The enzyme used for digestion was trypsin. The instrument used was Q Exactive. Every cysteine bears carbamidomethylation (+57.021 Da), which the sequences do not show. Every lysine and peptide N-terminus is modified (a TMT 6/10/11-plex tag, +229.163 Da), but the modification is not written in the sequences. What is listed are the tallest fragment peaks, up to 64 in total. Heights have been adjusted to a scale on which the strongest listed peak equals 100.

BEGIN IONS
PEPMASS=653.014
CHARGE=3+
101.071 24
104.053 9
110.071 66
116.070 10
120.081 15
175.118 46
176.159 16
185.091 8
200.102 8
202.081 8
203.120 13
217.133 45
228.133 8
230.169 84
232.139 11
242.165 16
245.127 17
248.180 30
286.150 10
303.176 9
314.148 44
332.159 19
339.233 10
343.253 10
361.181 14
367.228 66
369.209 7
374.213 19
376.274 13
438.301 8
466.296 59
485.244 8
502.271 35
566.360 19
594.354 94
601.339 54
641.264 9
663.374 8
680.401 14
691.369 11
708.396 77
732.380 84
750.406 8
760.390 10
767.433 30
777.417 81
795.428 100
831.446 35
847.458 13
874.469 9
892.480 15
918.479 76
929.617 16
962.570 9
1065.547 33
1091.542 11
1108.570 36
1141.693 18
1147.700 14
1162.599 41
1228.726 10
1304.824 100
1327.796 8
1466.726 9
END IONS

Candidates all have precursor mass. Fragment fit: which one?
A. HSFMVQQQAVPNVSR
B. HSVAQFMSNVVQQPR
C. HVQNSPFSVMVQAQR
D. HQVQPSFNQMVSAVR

Selected: C, HVQNSPFSVMVQAQR. Matched b and y fragment ions: 5 for A, 2 for B, 16 for C and 3 for D.

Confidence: 0.99
Explained peaks: 101.071 [imm(Q)] | 104.053 [imm(M)] | 110.071 [imm(H)] | 120.081 [imm(F)] | 175.118 [y1] | 185.091 [int(SP)] | 200.102 [int(QA)] | 202.081 [int(NS)] | 217.133 [int(PF-CO)] | 228.133 [int(VQ)] | 230.169 [intact tag] | 245.127 [int(PF)] | 286.150 [y2-NH3] | 303.176 [y2] | 314.148 [int(SPF-H2O)] | 332.159 [int(SPF)] | 339.233 [a1] | 367.228 [b1] | 374.213 [y3] | 438.301 [a2] | 466.296 [b2] | 485.244 [y4-NH3] | 502.271 [y4] | 566.360 [a3] | 594.354 [b3] | 601.339 [y5] | 680.401 [a4] | 691.369 [b4-NH3] | 708.396 [b4] | 732.380 [y6] | 767.433 [a5] | 777.417 [b5-H2O] | 795.428 [b5] | 831.446 [y7] | 874.469 [b6-H2O] | 892.480 [b6] | 918.479 [y8] | 1065.547 [y9] | 1108.570 [b8-H2O] | 1162.599 [y10]